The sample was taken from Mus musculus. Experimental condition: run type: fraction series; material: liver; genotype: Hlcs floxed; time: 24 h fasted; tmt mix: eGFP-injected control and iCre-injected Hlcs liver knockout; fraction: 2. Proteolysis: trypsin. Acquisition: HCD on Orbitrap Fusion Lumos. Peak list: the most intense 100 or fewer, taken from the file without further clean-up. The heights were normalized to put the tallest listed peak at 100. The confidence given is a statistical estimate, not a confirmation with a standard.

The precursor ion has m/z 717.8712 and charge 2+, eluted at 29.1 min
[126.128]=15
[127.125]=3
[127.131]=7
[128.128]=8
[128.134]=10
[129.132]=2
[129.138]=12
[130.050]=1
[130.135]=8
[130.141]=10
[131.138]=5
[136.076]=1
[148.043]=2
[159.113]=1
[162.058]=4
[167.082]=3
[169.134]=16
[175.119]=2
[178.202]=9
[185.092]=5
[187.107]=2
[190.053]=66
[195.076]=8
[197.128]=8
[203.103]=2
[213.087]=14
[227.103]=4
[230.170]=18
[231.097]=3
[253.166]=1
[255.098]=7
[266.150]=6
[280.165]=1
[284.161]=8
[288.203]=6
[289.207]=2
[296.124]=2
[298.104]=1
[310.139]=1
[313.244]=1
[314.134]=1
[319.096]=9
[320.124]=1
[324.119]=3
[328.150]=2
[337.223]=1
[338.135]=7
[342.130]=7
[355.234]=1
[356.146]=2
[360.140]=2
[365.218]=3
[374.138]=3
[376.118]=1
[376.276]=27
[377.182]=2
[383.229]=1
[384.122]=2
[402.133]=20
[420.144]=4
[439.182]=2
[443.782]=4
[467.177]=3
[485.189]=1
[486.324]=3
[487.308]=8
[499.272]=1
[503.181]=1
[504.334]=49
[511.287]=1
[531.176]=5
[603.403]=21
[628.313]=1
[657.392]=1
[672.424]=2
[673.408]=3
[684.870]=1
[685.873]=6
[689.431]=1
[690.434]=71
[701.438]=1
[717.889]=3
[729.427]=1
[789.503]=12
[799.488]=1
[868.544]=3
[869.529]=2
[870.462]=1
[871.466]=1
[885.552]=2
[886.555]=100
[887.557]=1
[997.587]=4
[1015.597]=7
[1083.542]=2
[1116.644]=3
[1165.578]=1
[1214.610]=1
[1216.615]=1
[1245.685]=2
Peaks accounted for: [(126.128, "tag reporter"), (127.125, "tag reporter"), (127.131, "tag reporter"), (128.128, "tag reporter"), (128.134, "tag reporter"), (129.132, "tag reporter"), (129.138, "tag reporter"), (130.135, "tag reporter"), (130.141, "tag reporter"), (131.138, "tag reporter"), (159.113, "VS-CO internal"), (162.058, "a1"), (169.134, "PV-CO internal"), (187.107, "VS internal"), (190.053, "b1"), (197.128, "PV internal"), (203.103, "ET-CO internal"), (213.087, "ET-H2O internal"), (227.103, "EP internal"), (230.170, "whole tag"), (231.097, "ET internal"), (255.098, "b2-CH4SO"), (266.150, "PVS-H2O internal"), (284.161, "PVS internal"), (310.139, "TEP-H2O internal"), (319.096, "b2"), (328.150, "TEP internal"), (342.130, "ETE-H2O internal"), (356.146, "b3-CH4SO"), (360.140, "ETE internal"), (376.276, "y1"), (383.229, "PVSV internal"), (402.133, "b3-H2O"), (420.144, "b3"), (443.782, "y6++"), (485.189, "b4-CH4SO"), (486.324, "y2-H2O"), (487.308, "y2-NH3"), (504.334, "y2"), (511.287, "PVSVQ internal"), (531.176, "b4-H2O"), (603.403, "y3"), (672.424, "y4-H2O"), (673.408, "y4-NH3"), (685.873, "precursor-CH4SO++"), (690.434, "y4"), (789.503, "y5"), (868.544, "y6-H2O"), (869.529, "y6-NH3"), (886.555, "y6"), (887.557, "y6 isotope"), (997.587, "y7-H2O"), (1015.597, "y7"), (1116.644, "y8"), (1245.685, "y9")]
Peptide: (+42.01)-M(+15.99)ETEPVSVQK(+229.16)
Confidence: near certain
Other contenders: n/a
Modifications: acetylation on the N-terminus, oxidation on M1 and a TMT 6/10/11-plex tag on K10; Elemental formula: C58[13C]4H104N13[15N]O22S; Calculated mass: 1433.7275 Da